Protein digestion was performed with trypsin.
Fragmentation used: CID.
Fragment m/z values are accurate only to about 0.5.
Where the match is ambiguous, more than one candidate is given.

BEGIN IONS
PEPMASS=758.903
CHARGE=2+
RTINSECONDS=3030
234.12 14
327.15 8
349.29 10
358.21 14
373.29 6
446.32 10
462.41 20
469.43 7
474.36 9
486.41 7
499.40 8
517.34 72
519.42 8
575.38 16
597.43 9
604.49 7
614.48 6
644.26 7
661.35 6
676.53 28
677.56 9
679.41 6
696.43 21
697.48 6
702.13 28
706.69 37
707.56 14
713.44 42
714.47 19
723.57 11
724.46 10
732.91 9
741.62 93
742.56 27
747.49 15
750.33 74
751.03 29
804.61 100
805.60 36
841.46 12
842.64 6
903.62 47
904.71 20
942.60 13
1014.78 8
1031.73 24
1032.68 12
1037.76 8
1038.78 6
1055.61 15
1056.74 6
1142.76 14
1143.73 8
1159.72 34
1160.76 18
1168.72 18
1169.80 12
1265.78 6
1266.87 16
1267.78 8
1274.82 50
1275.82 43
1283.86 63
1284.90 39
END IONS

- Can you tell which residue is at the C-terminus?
  K (lysine).

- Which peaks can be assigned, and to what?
  y3+ (349.29) | y4+ (462.41) | y5+ (575.38) | y6+ (676.53) | y7+ (747.49) | y8+ (804.61) | y9+ (903.62) | y10+ (1031.73) | y11+ (1159.72) | y12+ (1274.82) | y13++ (702.13) | b3+ (358.21) | b4+ (486.41) | b5+ (614.48) | b6+ (713.44) | b8+ (841.46) | b9+ (942.60) | b10+ (1055.61) | b11+ (1168.72) | b12+ (1283.86) | y10-NH3+ (1014.78) | y11-NH3+ (1142.76) | b4-NH3+ (469.43) | b5-NH3+ (597.43) | b6-NH3+ (696.43) | b10-H2O+ (1037.76) | b12-H2O+ (1265.78) | prec-H2O++ (750.33) | y6+ isotope (677.56) | b6-NH3+ isotope (697.48) | b6+ isotope (714.47) | y8+ isotope (805.60) | b8+ isotope (842.64) | y9+ isotope (904.71) | y10+ isotope (1032.68) | b10+ isotope (1056.74) | y11-NH3+ isotope (1143.73) | y11+ isotope (1160.76) | b11+ isotope (1169.80) | y12+ isotope (1275.82) | b12+ isotope (1284.90)

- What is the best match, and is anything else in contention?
  1. NKDQQVGATILDSK | secure

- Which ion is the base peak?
  The peak at m/z 804.61 is assigned to y8+, which represents the last 8 residues (GATILDSK), charge 1+.

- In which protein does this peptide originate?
  Penicillin binding protein 2 (pbpB, A0A0H3KCS5), residues 355 to 368.

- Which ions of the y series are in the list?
  y3, y4, y5, y6, y7, y8, y9, y10, y11, y12 and y13.